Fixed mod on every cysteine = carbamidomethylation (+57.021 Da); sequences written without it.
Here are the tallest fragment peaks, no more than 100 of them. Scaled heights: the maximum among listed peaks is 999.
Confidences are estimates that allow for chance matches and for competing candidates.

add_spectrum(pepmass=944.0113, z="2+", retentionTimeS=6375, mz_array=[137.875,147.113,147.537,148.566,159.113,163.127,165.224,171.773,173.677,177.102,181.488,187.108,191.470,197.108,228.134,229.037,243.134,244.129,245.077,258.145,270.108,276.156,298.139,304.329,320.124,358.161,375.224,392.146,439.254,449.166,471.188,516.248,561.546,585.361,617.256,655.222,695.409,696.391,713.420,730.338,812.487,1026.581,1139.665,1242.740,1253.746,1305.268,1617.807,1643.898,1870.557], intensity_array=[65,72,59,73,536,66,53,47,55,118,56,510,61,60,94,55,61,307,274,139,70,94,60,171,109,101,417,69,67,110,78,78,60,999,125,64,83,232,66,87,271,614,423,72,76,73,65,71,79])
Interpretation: SVGFDELLDVVQPIVEK
Assignment confidence: firm, 99%
Molecular formula: C86H139N19O28
Mass error: +2.3 ppm
Matched intensity: 78%
Bonds covered: 10 of 16
Precursor neutral mass: 1886.008 Da
Cleavage: one end was not made by the enzyme
Marked peaks: y(1) +K 147.11, y(2) +E 276.16, y(3) +V 375.22, y(5) +PI 585.36, y(6) +Q 713.42, y(7) +V 812.49, y(9) +DV 1026.58, y(10) +L 1139.67, y(14) 1643.90, b(2) +SV 187.11, b(3) +G 244.13, y(2)-H2O 258.15, y(6)-H2O 695.41, y(6)-NH3 696.39, b(6)-H2O 617.26, b(7)-H2O 730.34, a(2) 159.11, int(VQ) 228.13, int(EL) 243.13, int(DE) 245.08, int(GFD) 320.12, int(DEL) 358.16, int(FDE) 392.15, int(PIVE) 439.25, int(GFDE) 449.17

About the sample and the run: Proteins were cut into peptides with trypsin. The data come from Q Exactive.